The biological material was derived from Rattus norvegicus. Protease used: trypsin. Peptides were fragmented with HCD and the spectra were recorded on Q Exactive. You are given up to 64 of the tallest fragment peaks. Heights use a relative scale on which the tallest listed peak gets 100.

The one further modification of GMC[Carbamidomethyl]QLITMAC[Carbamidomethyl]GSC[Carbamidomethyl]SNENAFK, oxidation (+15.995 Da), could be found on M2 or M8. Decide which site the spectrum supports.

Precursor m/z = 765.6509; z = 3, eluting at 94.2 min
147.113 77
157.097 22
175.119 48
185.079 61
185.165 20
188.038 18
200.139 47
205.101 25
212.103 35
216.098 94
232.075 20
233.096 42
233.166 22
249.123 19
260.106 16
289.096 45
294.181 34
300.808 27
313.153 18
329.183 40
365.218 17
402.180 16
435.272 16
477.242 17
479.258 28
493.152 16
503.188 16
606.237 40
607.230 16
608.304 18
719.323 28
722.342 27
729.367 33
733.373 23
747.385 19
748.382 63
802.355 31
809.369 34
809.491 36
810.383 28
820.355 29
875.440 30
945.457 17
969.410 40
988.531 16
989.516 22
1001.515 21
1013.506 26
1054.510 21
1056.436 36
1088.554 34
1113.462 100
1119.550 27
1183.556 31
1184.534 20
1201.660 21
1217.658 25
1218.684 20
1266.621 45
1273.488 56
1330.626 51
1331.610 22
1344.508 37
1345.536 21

The modified site is M2, giving GM[Oxidation]C[Carbamidomethyl]QLITMAC[Carbamidomethyl]GSC[Carbamidomethyl]SNENAFK. It is M2, and not M8, that fits b5+ at 606.237, b6+ at 719.323 and b7+ at 820.355.

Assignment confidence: 99%
Fragment annotation:
y1+ 147.113
int. AC[Carbamidomethyl]G 289.096
y2+ 294.181
y3+ 365.218
int. C[Carbamidomethyl]QL 402.180
y4+ 479.258
b4+ 493.152
b5+ 606.237
y5+ 608.304
b6+ 719.323
y6+ 722.342
b7-H2O+ 802.355
y7+ 809.369
b7+ 820.355
y8+ 969.410
y9+ 1056.436
y10+ 1113.462
y11+ 1273.488
y12+ 1344.508